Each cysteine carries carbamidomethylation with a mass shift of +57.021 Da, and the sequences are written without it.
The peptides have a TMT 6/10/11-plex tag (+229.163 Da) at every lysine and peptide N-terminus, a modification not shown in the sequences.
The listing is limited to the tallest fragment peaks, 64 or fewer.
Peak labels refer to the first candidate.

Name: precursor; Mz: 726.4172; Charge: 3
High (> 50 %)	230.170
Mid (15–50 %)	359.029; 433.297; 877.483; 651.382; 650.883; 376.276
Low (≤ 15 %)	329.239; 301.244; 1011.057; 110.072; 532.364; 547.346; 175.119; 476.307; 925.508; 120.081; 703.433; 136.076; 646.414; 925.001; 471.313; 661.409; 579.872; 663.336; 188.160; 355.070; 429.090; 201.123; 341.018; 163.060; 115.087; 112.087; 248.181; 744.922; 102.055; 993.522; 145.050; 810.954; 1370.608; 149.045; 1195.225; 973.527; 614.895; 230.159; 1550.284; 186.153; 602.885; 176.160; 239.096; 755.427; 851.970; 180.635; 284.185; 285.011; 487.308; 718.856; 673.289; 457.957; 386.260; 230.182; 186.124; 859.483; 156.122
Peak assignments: 376.28 y1; 433.30 y2; 532.36 y3; 661.41 y4; 877.48 y6; 925.00 y15++; 329.24 b1; 476.31 b2; 547.35 b3; 646.41 b4; 703.43 b5; 650.88 b10++; 301.24 a1; 102.06 imm(E); 112.09 imm(R-NH3); 120.08 imm(F); 230.17 intact tag; 651.38 b10++ isotope; 925.51 y15++ isotope
Potential peptides:
* VFAVGVRNIDSEEVGK | secure
Modifications: only the fixed ones; Elemental formula: C91[13C]8H163N23[15N]2O29; Calculated monoisotopic mass: 2176.2258 Da; Error: +1.8 ppm; Intensity explained: 62%; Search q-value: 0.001; Stretches of unproven order: V6-D10, S11-E12

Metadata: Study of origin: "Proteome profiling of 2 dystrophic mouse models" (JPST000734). The biological material was derived from Mus musculus. Experimental condition: strain: C57BL/6 background; material: tibialis anterior muscle; health: mixed: healthy and Duchenne muscular dystrophy models; time: 80 weeks of age; multiplexed genotypes: wild type, mdx, mdx52 (3 mice each); fraction: IEF fraction 70. The proteins were cleaved with trypsin. Fragmentation by HCD; spectra measured on Q Exactive.